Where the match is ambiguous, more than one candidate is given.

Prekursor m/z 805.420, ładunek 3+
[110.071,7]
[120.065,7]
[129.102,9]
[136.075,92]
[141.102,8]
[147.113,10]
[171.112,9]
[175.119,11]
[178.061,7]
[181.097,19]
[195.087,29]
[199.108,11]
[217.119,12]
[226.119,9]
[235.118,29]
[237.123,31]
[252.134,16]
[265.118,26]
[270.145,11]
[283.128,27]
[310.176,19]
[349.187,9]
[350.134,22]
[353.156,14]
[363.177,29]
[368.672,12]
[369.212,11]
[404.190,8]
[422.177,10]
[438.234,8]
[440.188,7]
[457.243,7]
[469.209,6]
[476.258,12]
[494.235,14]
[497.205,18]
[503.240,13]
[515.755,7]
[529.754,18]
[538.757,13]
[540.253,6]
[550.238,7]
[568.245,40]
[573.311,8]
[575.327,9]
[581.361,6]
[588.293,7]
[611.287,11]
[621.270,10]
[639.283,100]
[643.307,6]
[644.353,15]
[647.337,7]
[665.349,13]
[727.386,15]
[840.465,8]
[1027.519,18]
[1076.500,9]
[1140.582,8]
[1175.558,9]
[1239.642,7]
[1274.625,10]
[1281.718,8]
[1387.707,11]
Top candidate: GHASSGAAPAPTAVVLPHQPLATYT
Match probability: 99%
Matched intensity: 75% | Backbone bonds with an ion: 15 of 24 | Species: Homo sapiens | Measured neutral mass: 2413.238 Da | Residues the ladder does not order: G1-H2, A3-S4, P11-T12, V15-L16, P17-Q19, P20-T23
Explained peaks: y(1) +T (120.065); y(2) +Y (283.128); y(6) (665.349); y(9) +PHQ (1027.519); b(2) +GH (195.087); b(4) +AS (353.156); b(5) +S (440.188); b(6) +G (497.205); b(7) +A (568.245); b(8) +A (639.283); b(9)++ +P (368.672); b(10)++ +A (404.190); b(12)++ +PT (503.240); b(13) +A (1076.500); b(13)++ (538.757); b(14)++ +V (588.293); y(2)-H2O (265.118); y(6)-H2O (647.337); b(5)-H2O (422.177); b(7)-H2O (550.238); b(8)-H2O (621.270); b(12)-H2O++ (494.235); b(13)-H2O++ (529.754); a(7) (540.253); a(8) (611.287); int(AV) (171.112); int(PT-H2O) (181.097); int(PT) (199.108); int(QP) (226.119); int(PH) (235.118); int(APT-H2O) (252.134); int(APT) (270.145); int(PHQ) (363.177); int(PTAV) (369.212); int(PAPTA) (438.234); int(LPHQ) (476.258); int(PHQPL) (573.311); int(PTAVVL) (581.361); int(PHQPLA) (644.353); imm H (110.071); imm Y (136.075)

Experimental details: The sample was taken from Homo sapiens. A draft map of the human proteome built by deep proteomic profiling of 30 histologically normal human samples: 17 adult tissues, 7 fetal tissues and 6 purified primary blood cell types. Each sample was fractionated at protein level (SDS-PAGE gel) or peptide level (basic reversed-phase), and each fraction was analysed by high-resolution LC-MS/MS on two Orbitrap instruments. The sample: clinical group: histologically normal; time: adult; material: B cells; extract: basic reversed-phase peptide fractionation; method: basic reversed-phase fractionation, LTQ Orbitrap Elite; fraction: 19. Fragmentation by HCD.